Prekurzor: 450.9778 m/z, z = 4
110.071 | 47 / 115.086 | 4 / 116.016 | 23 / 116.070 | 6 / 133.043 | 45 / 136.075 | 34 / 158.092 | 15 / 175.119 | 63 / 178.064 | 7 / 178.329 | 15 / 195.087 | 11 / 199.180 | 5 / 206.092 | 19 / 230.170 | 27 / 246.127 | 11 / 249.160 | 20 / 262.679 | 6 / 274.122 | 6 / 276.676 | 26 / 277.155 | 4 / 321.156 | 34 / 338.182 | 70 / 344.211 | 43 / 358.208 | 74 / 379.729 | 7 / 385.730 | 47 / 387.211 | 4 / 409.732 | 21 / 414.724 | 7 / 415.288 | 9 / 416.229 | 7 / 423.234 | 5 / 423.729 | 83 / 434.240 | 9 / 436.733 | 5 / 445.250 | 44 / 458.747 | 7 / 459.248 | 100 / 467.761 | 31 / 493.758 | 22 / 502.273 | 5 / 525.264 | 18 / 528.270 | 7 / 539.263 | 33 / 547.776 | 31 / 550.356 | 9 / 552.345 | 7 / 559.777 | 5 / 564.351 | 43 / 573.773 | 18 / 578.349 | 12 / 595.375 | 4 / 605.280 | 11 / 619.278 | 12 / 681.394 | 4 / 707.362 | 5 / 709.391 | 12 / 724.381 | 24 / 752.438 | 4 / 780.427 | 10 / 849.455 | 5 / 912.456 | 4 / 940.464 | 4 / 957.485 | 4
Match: HGK[+229.1629]YMAC[+57.0215]C[+57.0215]LLYR [very strong]
Modified residues: a TMT 6/10/11-plex tag on K3, carbamidomethylation on C7 and carbamidomethylation on C8
Chemical formula: C76[13C]4H126N21[15N]O19S3
Theoretical neutral mass: 1799.8836 Da
Error: -0.9 ppm
Matched intensity: 64%
Backbone bonds with an ion: 9 of 11
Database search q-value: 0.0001
Stretches of unproven order: H1-G2
Annotation:
110.071 | 47 "imm(H)" / 115.086 | 4 "unknown" / 116.016 | 23 "unknown" / 116.070 | 6 "unknown" / 133.043 | 45 "imm(C(cam))" / 136.075 | 34 "imm(Y)" / 158.092 | 15 "y1-NH3" / 175.119 | 63 "y1" / 178.064 | 7 "unknown" / 178.329 | 15 "unknown" / 195.087 | 11 "b2" / 199.180 | 5 "unknown" / 206.092 | 19 "unknown" / 230.170 | 27 "cleaved tag" / 246.127 | 11 "internal C[+57.0215]L-CO" / 249.160 | 20 "internal LY-CO" / 262.679 | 6 "unknown" / 274.122 | 6 "internal C[+57.0215]L" / 276.676 | 26 "b3 2+" / 277.155 | 4 "internal LY" / 321.156 | 34 "y2-NH3" / 338.182 | 70 "y2" / 344.211 | 43 "unknown" / 358.208 | 74 "b4 2+" / 379.729 | 7 "unknown" / 385.730 | 47 "unknown" / 387.211 | 4 "unknown" / 409.732 | 21 "unknown" / 414.724 | 7 "b5-H2O 2+" / 415.288 | 9 "internal GK[+229.1629]" / 416.229 | 7 "unknown" / 423.234 | 5 "unknown" / 423.729 | 83 "b5 2+" / 434.240 | 9 "y3-NH3" / 436.733 | 5 "unknown" / 445.250 | 44 "unknown" / 458.747 | 7 "unknown" / 459.248 | 100 "b6 2+" / 467.761 | 31 "unknown" / 493.758 | 22 "unknown" / 502.273 | 5 "unknown" / 525.264 | 18 "unknown" / 528.270 | 7 "unknown" / 539.263 | 33 "b7 2+" / 547.776 | 31 "unknown" / 550.356 | 9 "unknown" / 552.345 | 7 "b3" / 559.777 | 5 "unknown" / 564.351 | 43 "y4" / 573.773 | 18 "unknown" / 578.349 | 12 "internal GK[+229.1629]Y" / 595.375 | 4 "unknown" / 605.280 | 11 "unknown" / 619.278 | 12 "b8 2+" / 681.394 | 4 "unknown" / 707.362 | 5 "y5-NH3" / 709.391 | 12 "internal GK[+229.1629]YM" / 724.381 | 24 "y5" / 752.438 | 4 "unknown" / 780.427 | 10 "unknown" / 849.455 | 5 "unknown" / 912.456 | 4 "unknown" / 940.464 | 4 "unknown" / 957.485 | 4 "unknown"

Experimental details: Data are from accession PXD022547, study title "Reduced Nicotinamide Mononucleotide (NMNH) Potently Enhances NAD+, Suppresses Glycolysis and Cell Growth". Sample from Homo sapiens. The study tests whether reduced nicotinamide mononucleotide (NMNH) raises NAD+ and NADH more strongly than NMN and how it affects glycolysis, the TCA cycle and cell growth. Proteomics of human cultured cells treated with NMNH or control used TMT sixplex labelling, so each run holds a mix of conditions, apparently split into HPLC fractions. Recorded for this sample: material: cultured cells. The digesting enzyme was trypsin. The instrument was Orbitrap Fusion Lumos, and the fragmentation method was HCD.